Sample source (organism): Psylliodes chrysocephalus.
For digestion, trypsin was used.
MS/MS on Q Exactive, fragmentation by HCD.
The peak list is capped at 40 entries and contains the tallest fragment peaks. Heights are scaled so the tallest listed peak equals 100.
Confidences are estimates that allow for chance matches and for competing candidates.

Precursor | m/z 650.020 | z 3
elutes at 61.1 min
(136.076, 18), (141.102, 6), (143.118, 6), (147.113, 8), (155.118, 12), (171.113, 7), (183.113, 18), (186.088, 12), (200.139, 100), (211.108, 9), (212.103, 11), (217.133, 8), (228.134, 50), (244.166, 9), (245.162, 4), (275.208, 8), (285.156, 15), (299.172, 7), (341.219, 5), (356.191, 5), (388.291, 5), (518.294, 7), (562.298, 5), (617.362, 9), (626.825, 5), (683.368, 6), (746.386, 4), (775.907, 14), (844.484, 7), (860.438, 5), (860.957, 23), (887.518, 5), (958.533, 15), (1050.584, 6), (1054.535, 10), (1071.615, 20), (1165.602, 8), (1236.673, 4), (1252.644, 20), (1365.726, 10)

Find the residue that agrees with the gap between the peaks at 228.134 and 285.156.
Observed difference: 57.022. Matching residue: glycine (G). Residue mass: 57.021.

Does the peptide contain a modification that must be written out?
No, there is none to report.

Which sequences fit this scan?
NLGLGQLSDYEQELLKK (99%)

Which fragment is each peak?
147.113: y1 +K
275.208: y2 +K
388.291: y3 +L
887.518: y7
1050.584: y8 +Y
1165.602: y9 +D
1252.644: y10 +S
626.825: y10^2
1365.726: y11 +L
683.368: y11^2
775.907: y13^2 +GQ
860.957: y15^2 +GL
228.134: b2 +NL
285.156: b3 +G
211.108: b2-NH3
200.139: a2
143.118: int. LG-CO
171.113: int. LG
186.088: int. GQ
299.172: int. LGQ
341.219: int. LGLG
356.191: int. GLGQ
136.076: Y immonium

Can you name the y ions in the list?
y1, y2, y3, y7, y8, y9, y10, y11, y13 and y15.